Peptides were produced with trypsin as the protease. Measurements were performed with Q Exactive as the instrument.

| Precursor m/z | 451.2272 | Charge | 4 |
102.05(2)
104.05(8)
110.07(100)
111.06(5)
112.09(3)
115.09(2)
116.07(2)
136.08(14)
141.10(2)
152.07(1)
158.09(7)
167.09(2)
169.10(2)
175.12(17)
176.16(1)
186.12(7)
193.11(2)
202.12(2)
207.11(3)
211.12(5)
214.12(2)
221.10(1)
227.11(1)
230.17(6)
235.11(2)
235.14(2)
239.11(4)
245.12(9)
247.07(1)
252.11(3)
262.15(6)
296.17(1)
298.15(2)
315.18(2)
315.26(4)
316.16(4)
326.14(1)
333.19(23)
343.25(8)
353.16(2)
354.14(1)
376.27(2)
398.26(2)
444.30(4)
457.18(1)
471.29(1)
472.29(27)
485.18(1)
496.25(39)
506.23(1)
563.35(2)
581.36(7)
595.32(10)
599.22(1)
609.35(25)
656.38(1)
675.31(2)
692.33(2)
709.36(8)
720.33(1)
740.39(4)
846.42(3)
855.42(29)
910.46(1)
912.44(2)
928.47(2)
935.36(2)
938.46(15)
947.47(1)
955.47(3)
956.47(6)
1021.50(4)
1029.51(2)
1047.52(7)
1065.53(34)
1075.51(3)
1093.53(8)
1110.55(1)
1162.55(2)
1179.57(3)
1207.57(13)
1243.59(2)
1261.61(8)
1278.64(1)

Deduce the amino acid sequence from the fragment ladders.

The precursor is at m/z 451.2272, its charge is 4+, and its neutral mass is 1800.880 Da.

y-ion series, C-terminus onward, starting at 19.018 (water plus a proton):
y1 175.12: +156.10 = R
y2 262.15: +87.03 = S
y3 333.19: +71.04 = A
y4 496.25: +163.06 = Y
y5 595.32: +99.07 = V
y6 709.36: +114.04 = N
y7 846.42: +137.06 = H
y8 947.47: +101.05 = T
Spacing between the final y ion and MH+: 854.42 = a stretch that the mass alone does not identify

Here is the b series, read from the N-terminus and starting from a proton (1.007):
b1 343.25: +342.24 = L/I with the terminal +229.16
b2 472.29: +129.04 = E
b3 609.35: +137.06 = H
b4 740.39: +131.04 = M
b5 855.42: +115.03 = D
b6 956.47: +101.05 = T
b7 1093.53: +137.06 = H
b8 1207.57: +114.04 = N

Assigned peptide [+229.1629]-IEHMDTHNVYASR, theoretical mass 1800.878 Da. The mass differences alone cannot distinguish L from I.

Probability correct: 99%
Annotation: 102.05 is Imm-E; 104.05 is Imm-M; 110.07 is Imm-H; 112.09 is Imm-R-NH3; 136.08 is Imm-Y; 158.09 is y1-NH3; 175.12 is y1; 186.12 is int NV-CO; 207.11 is int YA-CO; 211.12 is int TH-CO; 214.12 is int NV; 221.10 is int TH-H2O; 230.17 is intact tag; 235.11 is int YA; 239.11 is int TH; 245.12 is y2-NH3; 247.07 is int MD; 252.11 is int HN; 262.15 is y2; 296.17 is b3-H2O 2+; 315.18 is y3-H2O; 315.26 is a1; 316.16 is y3-NH3; 333.19 is y3; 343.25 is b1; 353.16 is int THN; 354.14 is int DTH; 444.30 is a2; 472.29 is b2; 485.18 is int HMDT; 496.25 is y4; 581.36 is a3; 595.32 is y5; 609.35 is b3; 692.33 is y6-NH3; 709.36 is y6; 740.39 is b4; 846.42 is y7; 855.42 is b5; 928.47 is a6; 938.46 is b6-H2O; 947.47 is y8; 956.47 is b6; 1065.53 is a7; 1075.51 is b7-H2O; 1093.53 is b7; 1179.57 is a8; 1207.57 is b8